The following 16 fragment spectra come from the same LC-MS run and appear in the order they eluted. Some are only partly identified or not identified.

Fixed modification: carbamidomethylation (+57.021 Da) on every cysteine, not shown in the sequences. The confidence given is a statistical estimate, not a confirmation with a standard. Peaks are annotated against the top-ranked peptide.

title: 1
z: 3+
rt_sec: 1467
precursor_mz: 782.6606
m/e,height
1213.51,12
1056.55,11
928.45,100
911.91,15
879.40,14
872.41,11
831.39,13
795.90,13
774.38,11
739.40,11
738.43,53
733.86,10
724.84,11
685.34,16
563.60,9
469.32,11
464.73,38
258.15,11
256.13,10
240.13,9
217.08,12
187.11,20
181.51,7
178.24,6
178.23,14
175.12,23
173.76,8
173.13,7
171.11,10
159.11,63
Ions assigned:
- y10, 928.45
- a2, 159.11
- y10^2+, 464.73
- y1, 175.12
- b2, 187.11
- y18-H3PO4^2+, 879.40
- y9, 831.39
- y17-H3PO4^2+, 795.90
- SE internal, 217.08
- y11, 1056.55
- b3-H2O, 256.13
Peptide: SVSESS[+79.9663]PGDS[+79.9663]PVKPPEGSSGAAR via the M+1 peak
Posterior probability: 75%
Could also be: SVS[+79.9663]ESSPGDS[+79.9663]PVKPPEGSSGAAR via the M+1 peak [5%]
Measured neutral mass: 2344.960 Da (M+1 peak)

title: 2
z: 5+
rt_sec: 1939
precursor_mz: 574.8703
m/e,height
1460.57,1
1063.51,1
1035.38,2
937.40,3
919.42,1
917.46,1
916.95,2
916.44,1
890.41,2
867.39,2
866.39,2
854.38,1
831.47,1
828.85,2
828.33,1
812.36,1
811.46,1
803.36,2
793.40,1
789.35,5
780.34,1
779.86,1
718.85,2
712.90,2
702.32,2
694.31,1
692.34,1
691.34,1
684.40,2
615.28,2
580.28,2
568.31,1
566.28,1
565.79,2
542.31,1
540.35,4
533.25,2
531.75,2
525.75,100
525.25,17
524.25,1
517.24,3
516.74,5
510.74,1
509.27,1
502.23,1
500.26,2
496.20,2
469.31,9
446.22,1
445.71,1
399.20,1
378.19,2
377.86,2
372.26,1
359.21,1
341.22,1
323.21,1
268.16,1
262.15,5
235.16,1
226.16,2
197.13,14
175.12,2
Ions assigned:
- y1, 175.12
- y7, 803.36
- y5, 615.28
- y6, 702.32
- y8, 890.41
- y4, 500.26
- y3, 399.20
- b15^2+, 793.40
- y8^2+, 445.71
Peptide: SASPHPHLNKSQSLTNS[+79.9663]LSTSDTSHR via the M+1 peak
Posterior probability: 30%
Could also be: SAS[+79.9663]PHPHLNKSQSLTNSLSTSDTSHR via the M+1 peak [15%]; SASPHPHLNKSQS[+79.9663]LTNSLSTSDTSHR via the M+1 peak [10%]; SASPHPHLNKSQSLT[+79.9663]NSLSTSDTSHR via the M+1 peak [10%]
Measured neutral mass: 2869.315 Da (M+1 peak)

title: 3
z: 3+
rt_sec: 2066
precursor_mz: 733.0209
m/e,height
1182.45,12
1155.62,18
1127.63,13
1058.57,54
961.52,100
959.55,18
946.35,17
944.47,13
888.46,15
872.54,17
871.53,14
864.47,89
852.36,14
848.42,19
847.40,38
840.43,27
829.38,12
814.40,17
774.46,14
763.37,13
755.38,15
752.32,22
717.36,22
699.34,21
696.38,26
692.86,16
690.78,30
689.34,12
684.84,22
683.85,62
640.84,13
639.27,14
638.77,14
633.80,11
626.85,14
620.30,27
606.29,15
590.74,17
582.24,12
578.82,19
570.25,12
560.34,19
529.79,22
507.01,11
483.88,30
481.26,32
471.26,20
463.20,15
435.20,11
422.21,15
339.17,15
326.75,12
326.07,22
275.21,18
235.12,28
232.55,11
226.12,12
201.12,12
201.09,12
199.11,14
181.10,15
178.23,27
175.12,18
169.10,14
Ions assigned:
- y9, 961.52
- y8, 864.47
- y10, 1058.57
- b10-H3PO4, 847.40
- y9^2+, 481.26
- y6, 696.38
- y10^2+, 529.79
- b3, 326.07
- y4, 471.26
- y11, 1155.62
- y1, 175.12
- PSGP internal, 339.17
- b5-H3PO4, 422.21
- b7-H3PO4, 606.29
- y12^2+, 626.85
Peptide: SGT[+79.9663]PPPSPSGPPPPPAPQPQAR
Posterior probability: 45%
Could also be: S[+79.9663]GTPPPSPSGPPPPPAPQPQAR [40%]; SGTPPPS[+79.9663]PSGPPPPPAPQPQAR [10%]
Measured neutral mass: 2196.041 Da

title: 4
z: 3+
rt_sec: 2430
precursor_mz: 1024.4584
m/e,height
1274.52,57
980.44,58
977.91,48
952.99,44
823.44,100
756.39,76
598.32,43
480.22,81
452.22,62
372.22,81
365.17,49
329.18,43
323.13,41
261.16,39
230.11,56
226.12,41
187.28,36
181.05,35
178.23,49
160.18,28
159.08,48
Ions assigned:
- y3, 372.22
- y7, 756.39
- b3, 230.11
- b2, 159.08
- b4, 329.18
Peptide: SAAVLEEHAQEDTAQETHLSS[+79.9663]PAESPQK via the M+1 peak
Posterior probability: 30%
Could also be: SAAVLEEHAQEDTAQETHLS[+79.9663]SPAESPQK via the M+1 peak [15%]; SAAVLEEHAQEDTAQET[+79.9663]HLSSPAESPQK via the M+1 peak [5%]
Measured neutral mass: 3070.353 Da (M+1 peak)

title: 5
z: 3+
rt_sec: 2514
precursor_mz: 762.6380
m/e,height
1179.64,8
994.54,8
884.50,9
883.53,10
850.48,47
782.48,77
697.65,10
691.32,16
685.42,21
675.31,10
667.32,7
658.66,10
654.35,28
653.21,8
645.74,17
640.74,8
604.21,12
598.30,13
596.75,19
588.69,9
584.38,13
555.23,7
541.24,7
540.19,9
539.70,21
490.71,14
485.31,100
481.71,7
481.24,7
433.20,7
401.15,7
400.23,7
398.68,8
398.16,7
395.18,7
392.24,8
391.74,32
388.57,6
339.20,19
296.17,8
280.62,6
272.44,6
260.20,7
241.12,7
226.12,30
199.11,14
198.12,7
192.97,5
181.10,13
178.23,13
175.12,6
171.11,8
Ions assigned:
- y4, 485.31
- y7, 782.48
- y7^2+, 391.74
- y6, 685.42
- PQL internal, 339.20
- b5-H3PO4, 598.30
- y5, 584.38
- y8, 883.53
- b9-H3PO4^2+, 588.69
- b10-H3PO4^2+, 653.21
- b3, 400.23
- y2, 260.20
Peptide: KRDS[+79.9663]ES[+79.9663]ES[+79.9663]DETPTVPQLK
Posterior probability: 95%
Could also be: none close
Elemental formula: C84H143N24O44P3; Cleavages seen: 7 of 17; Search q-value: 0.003; Measured neutral mass: 2284.892 Da

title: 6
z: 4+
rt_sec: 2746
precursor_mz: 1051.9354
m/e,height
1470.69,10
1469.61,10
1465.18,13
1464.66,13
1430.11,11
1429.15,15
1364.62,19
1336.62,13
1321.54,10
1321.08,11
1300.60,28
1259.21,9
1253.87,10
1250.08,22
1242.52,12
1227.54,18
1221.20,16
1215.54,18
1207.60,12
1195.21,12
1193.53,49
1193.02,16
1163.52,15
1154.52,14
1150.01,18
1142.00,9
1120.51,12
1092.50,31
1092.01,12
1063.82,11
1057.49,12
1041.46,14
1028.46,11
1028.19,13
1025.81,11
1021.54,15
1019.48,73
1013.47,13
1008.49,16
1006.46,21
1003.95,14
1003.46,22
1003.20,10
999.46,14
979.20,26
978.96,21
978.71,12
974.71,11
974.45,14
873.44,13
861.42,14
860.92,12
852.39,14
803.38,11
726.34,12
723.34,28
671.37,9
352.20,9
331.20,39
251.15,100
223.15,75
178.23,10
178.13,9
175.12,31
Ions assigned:
- b2, 251.15
- a2, 223.15
- y3, 331.20
- b6, 723.34
- b18^2+, 1041.46
- b20-NH3^2+, 1154.52
- b15^2+ isotope, 861.42
- b15^2+, 860.92
- b3, 352.20
Peptide: HLTQQDTRPAEQSLDMDDKDYS[+79.9663]EADGLS[+79.9663]ERTT[+79.9663]PSK
Posterior probability: 10%
Could also be: HLTQQDTRPAEQSLDMDDKDY[+79.9663]SEADGLS[+79.9663]ERTT[+79.9663]PSK [10%]; HLTQQDTRPAEQSLDMDDKDY[+79.9663]S[+79.9663]EADGLSERTT[+79.9663]PSK [5%]
Measured neutral mass: 4203.712 Da

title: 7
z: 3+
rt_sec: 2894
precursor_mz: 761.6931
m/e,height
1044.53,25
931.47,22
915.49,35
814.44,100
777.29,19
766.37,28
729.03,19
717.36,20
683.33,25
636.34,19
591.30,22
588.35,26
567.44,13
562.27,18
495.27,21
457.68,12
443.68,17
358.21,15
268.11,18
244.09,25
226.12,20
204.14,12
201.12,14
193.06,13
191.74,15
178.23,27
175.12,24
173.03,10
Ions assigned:
- y8, 814.44
- y9, 915.49
- y6, 588.35
- y10, 1044.53
- y13-NH3^2+, 683.33
- y1, 175.12
- y11^2+, 591.30
- b7, 636.34
Peptide: GSGLAHLPS[+79.9663]SNHETPEATLAGR via the M+1 peak
Posterior probability: 45%
Could also be: GSGLAHLPSS[+79.9663]NHETPEATLAGR via the M+1 peak [35%]
Measured neutral mass: 2282.057 Da (M+1 peak)

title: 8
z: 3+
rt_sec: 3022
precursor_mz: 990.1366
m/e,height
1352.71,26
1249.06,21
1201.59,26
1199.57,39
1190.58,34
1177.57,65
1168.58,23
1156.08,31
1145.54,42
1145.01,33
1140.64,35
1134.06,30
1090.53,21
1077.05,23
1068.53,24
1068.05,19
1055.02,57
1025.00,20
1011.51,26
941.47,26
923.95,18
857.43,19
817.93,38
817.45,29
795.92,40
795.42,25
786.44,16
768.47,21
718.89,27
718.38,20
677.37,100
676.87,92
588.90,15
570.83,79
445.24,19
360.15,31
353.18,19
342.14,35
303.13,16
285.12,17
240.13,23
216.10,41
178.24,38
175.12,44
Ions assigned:
- y12^2+ isotope, 677.37
- y12^2+, 676.87
- y10^2+, 570.83
- y1, 175.12
- b2, 216.10
- y10, 1140.64
- b4-H2O, 342.14
- b4, 360.15
- y15-H3PO4^2+, 817.45
- y12, 1352.71
- y7, 768.47
- y13-H3PO4^2+, 718.38
- y18^2+, 1025.00
- y15-H2O^2+, 857.43
- b3-H2O, 285.12
- b3, 303.13
Peptide: TNSGISSASGGSTEPTT[+79.9663]PDSERPAQALLR via the M+1 peak
Posterior probability: 60%
Could also be: TNSGISSAS[+79.9663]GGSTEPTTPDSERPAQALLR via the M+1 peak [5%]; TNSGISS[+79.9663]ASGGSTEPTTPDSERPAQALLR via the M+1 peak [5%]; TNSGISSASGGSTEPT[+79.9663]TPDSERPAQALLR via the M+1 peak [5%]
Measured neutral mass: 2967.388 Da (M+1 peak)

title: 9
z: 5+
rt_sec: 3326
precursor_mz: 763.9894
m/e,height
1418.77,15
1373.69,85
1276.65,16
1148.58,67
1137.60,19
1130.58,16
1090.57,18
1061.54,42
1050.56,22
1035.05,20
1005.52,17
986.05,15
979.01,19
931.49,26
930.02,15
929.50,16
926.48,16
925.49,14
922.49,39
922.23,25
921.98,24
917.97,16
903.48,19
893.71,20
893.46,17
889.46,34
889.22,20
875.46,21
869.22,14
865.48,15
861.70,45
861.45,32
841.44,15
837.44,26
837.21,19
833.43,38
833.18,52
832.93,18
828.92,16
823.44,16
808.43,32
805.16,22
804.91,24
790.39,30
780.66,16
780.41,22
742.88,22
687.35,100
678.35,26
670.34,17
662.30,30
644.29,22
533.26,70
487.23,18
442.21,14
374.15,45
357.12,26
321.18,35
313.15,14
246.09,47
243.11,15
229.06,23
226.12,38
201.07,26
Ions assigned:
- y13^2+, 687.35
- y13, 1373.69
- y5, 533.26
- y11, 1148.58
- b2, 246.09
- b3, 374.15
- y10, 1061.54
- PQ internal, 226.12
- y3, 321.18
- y22^3+, 808.43
- y6, 662.30
- y7, 790.39
- y13-H2O^2+, 678.35
- b3-NH3, 357.12
- y23^3+, 837.44
- b2-NH3, 229.06
- y6-H2O, 644.29
- y8, 903.48
- y20-H2O^2+, 1090.57
- b4, 487.23
- y12, 1276.65
- b8-H3PO4, 926.48
- y11-H2O, 1130.58
- NQ internal, 243.11
- SPQ internal, 313.15
Peptide: MNQLLS[+79.9663]RTPALSPQRPLTTQQPQSGTLKEPDSSK via the M+1 peak
Posterior probability: 85%
Could also be: none close
Elemental formula: C158H269N48O57PS; Cleavages seen: 14 of 33; Measured neutral mass: 3814.911 Da (M+1 peak)

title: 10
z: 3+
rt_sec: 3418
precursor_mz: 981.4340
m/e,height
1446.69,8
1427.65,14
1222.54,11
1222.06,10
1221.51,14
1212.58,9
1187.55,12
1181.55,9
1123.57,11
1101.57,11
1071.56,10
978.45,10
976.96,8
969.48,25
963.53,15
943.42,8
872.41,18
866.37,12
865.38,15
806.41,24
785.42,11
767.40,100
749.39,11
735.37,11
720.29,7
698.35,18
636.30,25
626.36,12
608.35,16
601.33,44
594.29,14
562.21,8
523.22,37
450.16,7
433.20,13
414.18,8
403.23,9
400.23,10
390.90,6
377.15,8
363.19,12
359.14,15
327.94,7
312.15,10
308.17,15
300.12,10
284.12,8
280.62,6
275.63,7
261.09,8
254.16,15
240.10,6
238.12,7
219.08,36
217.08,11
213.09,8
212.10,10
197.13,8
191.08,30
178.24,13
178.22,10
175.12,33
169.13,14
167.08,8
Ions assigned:
- y4, 523.22
- y8, 969.48
- y5, 636.30
- y7, 806.41
- b8-H2O, 872.41
- b6-H2O, 608.35
- b2, 254.16
- y12, 1427.65
- y3, 363.19
- b6, 626.36
- y6, 735.37
Peptide: RPVSVSPS[+79.9663]S[+79.9663]SQEISENQYAVICSEK via the M+1 peak
Posterior probability: 20%
Could also be: RPVSVSPSS[+79.9663]S[+79.9663]QEISENQYAVICSEK via the M+1 peak [20%]; RPVSVS[+79.9663]PS[+79.9663]SSQEISENQYAVICSEK via the M+1 peak [15%]; RPVSVSPS[+79.9663]SS[+79.9663]QEISENQYAVICSEK via the M+1 peak [15%]
Measured neutral mass: 2941.280 Da (M+1 peak)

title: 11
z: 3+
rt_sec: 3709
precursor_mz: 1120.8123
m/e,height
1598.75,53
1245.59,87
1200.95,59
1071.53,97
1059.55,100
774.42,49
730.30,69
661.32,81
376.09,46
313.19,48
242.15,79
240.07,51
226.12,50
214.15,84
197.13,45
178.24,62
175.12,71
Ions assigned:
- y9, 1059.55
- y11, 1245.59
- a2, 214.15
- y5, 661.32
- b2, 242.15
- y1, 175.12
- APG internal, 226.12
- y6, 774.42
- b3, 313.19
Peptide: QLAPGMVQQMQSVCS[+79.9663]DCNGEGEVINEKDR via the M+1 peak
Posterior probability: 40%
Could also be: QLAPGMVQQMQS[+79.9663]VCSDCNGEGEVINEKDR via the M+1 peak [35%]; QLAPGMVQQMQS[+79.9663]VCSDCN[+0.9840]GEGEVINEKDR [15%]
Measured neutral mass: 3359.415 Da (M+1 peak)

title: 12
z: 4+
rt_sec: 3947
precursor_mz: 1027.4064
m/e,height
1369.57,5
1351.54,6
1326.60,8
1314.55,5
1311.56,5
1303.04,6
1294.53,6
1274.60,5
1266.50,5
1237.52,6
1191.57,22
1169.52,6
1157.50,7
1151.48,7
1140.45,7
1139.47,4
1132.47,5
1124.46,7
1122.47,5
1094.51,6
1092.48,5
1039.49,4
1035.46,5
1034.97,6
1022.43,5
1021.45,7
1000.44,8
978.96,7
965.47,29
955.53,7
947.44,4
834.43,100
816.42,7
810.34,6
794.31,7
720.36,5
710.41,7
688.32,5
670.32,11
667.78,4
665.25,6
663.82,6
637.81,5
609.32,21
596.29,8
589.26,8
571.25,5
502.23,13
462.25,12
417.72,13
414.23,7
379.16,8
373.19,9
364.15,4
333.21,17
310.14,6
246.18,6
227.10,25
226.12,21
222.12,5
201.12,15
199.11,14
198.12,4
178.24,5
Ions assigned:
- y7, 834.43
- y8, 965.47
- PE internal, 227.10
- y10, 1191.57
- PQ internal, 226.12
- y5, 609.32
- y3, 333.21
- a2, 201.12
- b4-NH3^2+, 199.11
- PQFE internal, 502.23
- y7^2+, 417.72
- y4, 462.25
- PQF internal, 373.19
- y10^2+, 596.29
- PQFES internal, 589.26
- b4, 414.23
- y7-H2O, 816.42
- y13^2+, 810.34
- y2, 246.18
- y9, 1094.51
- y11-H3PO4, 1274.60
- y6-NH3, 720.36
- PQFESV internal, 688.32
- b14-H3PO4, 1369.57
- b9, 1022.43
- b11, 1266.50
- y11-H3PO4^2+, 637.81
- FES internal, 364.15
- PQ-CO internal, 198.12
Peptide: DLKGPS[+79.9663]SQEDESGGLEDS[+79.9663]PDRGACST[+79.9663]PEMPQFESVK
Posterior probability: 25%
Could also be: DLKGPSS[+79.9663]QEDESGGLEDS[+79.9663]PDRGACST[+79.9663]PEMPQFESVK [25%]; DLKGPSSQEDES[+79.9663]GGLEDS[+79.9663]PDRGACST[+79.9663]PEMPQFESVK [5%]
Measured neutral mass: 4105.596 Da

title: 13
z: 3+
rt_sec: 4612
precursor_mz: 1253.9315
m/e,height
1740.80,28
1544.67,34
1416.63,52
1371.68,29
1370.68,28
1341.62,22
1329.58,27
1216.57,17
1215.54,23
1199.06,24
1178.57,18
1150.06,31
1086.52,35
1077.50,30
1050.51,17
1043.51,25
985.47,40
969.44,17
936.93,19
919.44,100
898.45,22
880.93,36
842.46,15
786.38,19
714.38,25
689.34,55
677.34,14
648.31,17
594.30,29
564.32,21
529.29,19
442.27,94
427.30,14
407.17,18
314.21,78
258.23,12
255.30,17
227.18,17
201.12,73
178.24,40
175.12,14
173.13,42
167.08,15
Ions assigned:
- y4, 442.27
- b3, 314.21
- b2, 201.12
- a2, 173.13
- y17-H3PO4^2+, 880.93
- y22-H3PO4^2+, 1150.06
- y13 isotope, 1371.68
- y13, 1370.68
- y7, 714.38
- y22^2+, 1199.06
- y5, 529.29
- y8, 842.46
- b4, 427.30
- y13-NH3^2+, 677.34
Peptide: SLLLADSNGYTNLPDVVQPSHS[+79.9663]PTENSKGQSPPTK via the M+1 peak
Posterior probability: 60%
Could also be: SLLLADSNGYTNLPDVVQPS[+79.9663]HSPTENSKGQSPPTK via the M+1 peak [25%]
Measured neutral mass: 3758.773 Da (M+1 peak)

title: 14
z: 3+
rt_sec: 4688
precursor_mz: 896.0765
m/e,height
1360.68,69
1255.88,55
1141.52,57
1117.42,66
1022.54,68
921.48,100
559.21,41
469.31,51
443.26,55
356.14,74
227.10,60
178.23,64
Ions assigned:
- PEE internal, 356.14
- b9, 1022.54
- y9, 1117.42
- y4-NH3, 443.26
- b4, 469.31
- y9^2+, 559.21
Peptide: KLQVPTPEEMSNLTPES[+79.9663]S[+79.9663]PELAK via the M+1 peak
Posterior probability: 45%
Could also be: none close
Measured neutral mass: 2685.208 Da (M+1 peak)

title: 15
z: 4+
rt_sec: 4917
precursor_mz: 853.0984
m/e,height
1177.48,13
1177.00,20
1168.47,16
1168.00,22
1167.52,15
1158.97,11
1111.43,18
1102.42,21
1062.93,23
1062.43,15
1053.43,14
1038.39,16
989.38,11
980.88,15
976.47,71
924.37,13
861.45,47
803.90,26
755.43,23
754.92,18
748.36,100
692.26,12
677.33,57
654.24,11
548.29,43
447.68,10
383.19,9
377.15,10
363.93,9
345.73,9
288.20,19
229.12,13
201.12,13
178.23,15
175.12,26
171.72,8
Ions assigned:
- y6, 748.36
- y8, 976.47
- y5, 677.33
- y7, 861.45
- y4, 548.29
- y1, 175.12
- y2, 288.20
- DI-CO internal, 201.12
- DI internal, 229.12
- b7, 654.24
- b18-H3PO4^2+, 989.38
- b4-H2O, 377.15
Peptide: EAGHGSDKEDIS[+79.9663]RDT[+79.9663]EGMDEIDLAEMELR via the M+1 peak
Posterior probability: 65%
Could also be: EAGHGS[+79.9663]DKEDIS[+79.9663]RDTEGMDEIDLAEMELR via the M+1 peak [15%]; EAGHGS[+79.9663]DKEDISRDT[+79.9663]EGMDEIDLAEMELR via the M+1 peak [10%]
Measured neutral mass: 3408.364 Da (M+1 peak)

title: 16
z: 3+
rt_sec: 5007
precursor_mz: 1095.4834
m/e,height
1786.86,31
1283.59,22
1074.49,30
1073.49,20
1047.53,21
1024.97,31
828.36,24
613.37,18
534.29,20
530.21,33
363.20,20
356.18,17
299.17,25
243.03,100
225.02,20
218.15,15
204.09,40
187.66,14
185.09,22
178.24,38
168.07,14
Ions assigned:
- b5, 530.21
- b8, 828.36
- b2, 185.09
- y5, 534.29
- y2, 218.15
Peptide: SPTDEIANLVPSVQYSDKAS[+79.9663]LGS[+79.9663]DDSTQAK via the M+1 peak
Posterior probability: 10%
Could also be: SPTDEIANLVPS[+79.9663]VQYSDKAS[+79.9663]LGSDDSTQAK via the M+1 peak [10%]; SPTDEIANLVPS[+79.9663]VQYSDKASLGS[+79.9663]DDSTQAK via the M+1 peak [10%]; SPTDEIANLVPSVQYS[+79.9663]DKAS[+79.9663]LGSDDSTQAK via the M+1 peak [5%]
Measured neutral mass: 3283.428 Da (M+1 peak)

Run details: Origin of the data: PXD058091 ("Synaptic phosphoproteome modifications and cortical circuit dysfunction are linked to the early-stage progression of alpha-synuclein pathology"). Origin (species): Mus musculus. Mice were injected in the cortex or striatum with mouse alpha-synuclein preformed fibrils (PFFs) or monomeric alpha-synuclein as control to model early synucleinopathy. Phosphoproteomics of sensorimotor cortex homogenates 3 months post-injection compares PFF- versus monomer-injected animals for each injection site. The sample: strain: C57; material: sensorimotor cortex homogenate; treatment: alpha-synuclein preformed fibrils; time: 3 months post-injection; extract: phosphopeptide enrichment (PolyMAC). Proteins were subjected to digestion with trypsin. Instrument = Orbitrap Fusion Lumos; fragmentation = HCD.